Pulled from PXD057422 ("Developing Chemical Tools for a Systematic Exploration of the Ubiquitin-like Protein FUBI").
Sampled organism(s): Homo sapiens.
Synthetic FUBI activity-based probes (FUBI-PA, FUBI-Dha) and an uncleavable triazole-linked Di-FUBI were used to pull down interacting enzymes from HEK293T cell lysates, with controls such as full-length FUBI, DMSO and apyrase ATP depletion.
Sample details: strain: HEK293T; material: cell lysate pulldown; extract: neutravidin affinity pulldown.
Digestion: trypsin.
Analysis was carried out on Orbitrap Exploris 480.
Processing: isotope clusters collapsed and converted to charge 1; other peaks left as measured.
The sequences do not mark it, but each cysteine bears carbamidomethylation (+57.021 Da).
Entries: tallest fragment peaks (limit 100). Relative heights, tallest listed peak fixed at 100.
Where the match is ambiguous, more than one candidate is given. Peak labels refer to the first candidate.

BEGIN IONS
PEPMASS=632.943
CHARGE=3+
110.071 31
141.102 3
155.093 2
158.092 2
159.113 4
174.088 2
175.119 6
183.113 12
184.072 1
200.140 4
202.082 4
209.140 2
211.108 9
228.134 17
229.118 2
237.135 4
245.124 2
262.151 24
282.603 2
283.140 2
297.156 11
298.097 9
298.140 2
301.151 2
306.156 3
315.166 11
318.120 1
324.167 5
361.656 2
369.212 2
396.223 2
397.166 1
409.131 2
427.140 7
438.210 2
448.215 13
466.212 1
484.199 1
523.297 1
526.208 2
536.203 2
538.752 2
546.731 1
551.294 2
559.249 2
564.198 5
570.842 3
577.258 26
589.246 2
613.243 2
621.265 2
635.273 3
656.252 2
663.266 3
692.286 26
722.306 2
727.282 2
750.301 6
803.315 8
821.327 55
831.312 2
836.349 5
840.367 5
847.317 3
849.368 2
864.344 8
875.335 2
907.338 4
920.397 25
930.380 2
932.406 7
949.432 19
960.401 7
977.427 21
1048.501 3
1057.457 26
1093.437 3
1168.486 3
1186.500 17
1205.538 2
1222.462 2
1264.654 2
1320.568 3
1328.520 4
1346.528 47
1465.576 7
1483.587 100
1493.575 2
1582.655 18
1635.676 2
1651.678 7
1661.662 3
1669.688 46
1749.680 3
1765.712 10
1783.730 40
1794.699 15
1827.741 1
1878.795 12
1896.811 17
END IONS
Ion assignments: 110.071 is imm. H | 158.092 is y1-NH3+ | 174.088 is int. NS-CO | 175.119 is y1+ | 184.072 is int. NS-H2O | 200.140 is a2+ | 202.082 is int. NS | 209.140 is int. VH-CO | 211.108 is b2-NH3+ | 228.134 is b2+ | 229.118 is int. VE | 237.135 is int. VH | 245.124 is y2-NH3+ | 262.151 is y2+ | 283.140 is int. NSV-H2O | 297.156 is b3-H2O+ | 298.097 is int. HC | 298.140 is b3-NH3+ | 301.151 is int. NSV | 306.156 is int. SVH-H2O | 315.166 is b3+ | 324.167 is int. SVH | 396.223 is b4-H2O+ | 397.166 is int. VHC | 409.131 is int. HCE-H2O | 427.140 is int. HCE | 438.210 is int. NSVH | 448.215 is y4+ | 484.199 is int. SVHC | 523.297 is a5+ | 526.208 is int. VHCE | 538.752 is b9++ | 551.294 is b5+ | 559.249 is y5-H2O+ | 564.198 is int. HCEH | 577.258 is y5+ | 692.286 is y6+ | 803.315 is y7-H2O+ | 821.327 is y7+ | 840.367 is b7+ | 920.397 is y8+ | 949.432 is a8+ | 960.401 is b8-NH3+ | 977.427 is b8+ | 1057.457 is y9+ | 1168.486 is y10-H2O+ | 1186.500 is y10+ | 1205.538 is b10+ | 1320.568 is b11+ | 1328.520 is y11-H2O+ | 1346.528 is y11+ | 1465.576 is y12-H2O+ | 1483.587 is y12+ | 1582.655 is y13+ | 1635.676 is b14+ | 1651.678 is y14-H2O+ | 1669.688 is y14+ | 1765.712 is y15-H2O+ | 1783.730 is y15+ | 1896.811 is parent+
Rank 1: LNSVHCEHVEDEGESR
Match probability: 99%
Formula: C75H117N25O31S | Calculated monoisotopic mass: 1895.8068 Da | Backbone bonds with an ion: 14 of 15 | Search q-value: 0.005 | Protein's organism: Homo sapiens | Order not fixed by the main ion series: G13-E14